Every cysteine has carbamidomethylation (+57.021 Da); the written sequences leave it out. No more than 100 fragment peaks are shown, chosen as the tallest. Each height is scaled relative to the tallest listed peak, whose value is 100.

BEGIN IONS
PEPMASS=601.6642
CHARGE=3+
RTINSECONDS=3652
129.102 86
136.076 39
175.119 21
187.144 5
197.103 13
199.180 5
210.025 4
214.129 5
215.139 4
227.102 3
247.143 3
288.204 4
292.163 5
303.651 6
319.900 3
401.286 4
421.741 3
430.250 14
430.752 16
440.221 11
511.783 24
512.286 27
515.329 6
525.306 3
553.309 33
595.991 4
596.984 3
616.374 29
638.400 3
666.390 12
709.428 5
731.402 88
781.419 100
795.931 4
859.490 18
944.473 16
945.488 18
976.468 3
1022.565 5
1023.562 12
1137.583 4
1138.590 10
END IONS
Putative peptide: GRPELIDYKDTNLLR - 0.99
Theoretical neutral mass: 1801.9686 Da | Error: +1.2 ppm | Bond coverage: 12 of 14 | Protein's organism: Amycolatopsis mediterranei | Measured neutral mass: 1801.971 Da | Stretches of unproven order: G1-R2, P3-E4
Peak assignments:
ion	m/z
imm Y	136.08
y1	175.12
b2-NH3	197.10
b2	214.13
int. PE	227.10
y2	288.20
int. YK	292.16
y3	401.29
y7-NH3++	421.74
y7++	430.25
b4	440.22
y8++	511.78
y8++ isotope	512.29
y4	515.33
b5	553.31
parent-NH3+++	595.99
y5	616.37
a6	638.40
b6	666.39
y6	731.40
b7	781.42
y7	859.49
b8	944.47
y8	1022.57
y9	1137.58

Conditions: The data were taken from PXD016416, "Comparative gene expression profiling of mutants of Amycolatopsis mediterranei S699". The sample material stems from Amycolatopsis mediterranei S699. Sample details: material: cells. Digestion was done with trypsin. Instrument of acquisition: Q Exactive.